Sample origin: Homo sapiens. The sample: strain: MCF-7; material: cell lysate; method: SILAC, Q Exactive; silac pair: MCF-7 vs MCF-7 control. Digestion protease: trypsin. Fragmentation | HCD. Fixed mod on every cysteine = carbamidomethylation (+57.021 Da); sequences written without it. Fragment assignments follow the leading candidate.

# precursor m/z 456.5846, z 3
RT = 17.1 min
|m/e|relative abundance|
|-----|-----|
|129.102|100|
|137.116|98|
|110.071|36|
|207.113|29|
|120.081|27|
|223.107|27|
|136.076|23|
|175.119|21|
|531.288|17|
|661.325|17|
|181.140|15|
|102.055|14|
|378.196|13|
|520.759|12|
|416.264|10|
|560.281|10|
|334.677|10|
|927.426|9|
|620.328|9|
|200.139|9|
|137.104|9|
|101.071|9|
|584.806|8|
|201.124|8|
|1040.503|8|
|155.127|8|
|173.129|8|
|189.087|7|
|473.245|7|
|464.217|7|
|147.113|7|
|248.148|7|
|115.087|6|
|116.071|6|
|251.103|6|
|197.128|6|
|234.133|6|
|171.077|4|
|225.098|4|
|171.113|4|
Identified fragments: Imm-Q 101.071 | Imm-H 110.071 | y1 175.119 | b2 200.139 | y5²⁺ 334.677 | y6²⁺ 378.196 | y3 416.264 | y8²⁺ 464.217 | y9²⁺ 520.759 | y4 531.288 | y10²⁺ 584.806 | y11²⁺ 620.328 | y8 927.426 | y9 1040.503
Sequences that fit: {"KAKLGDSHDLQR": 0.99}
Modified residues: none
Chemical formula: C57H98N20O19
Bonds covered: 9 of 11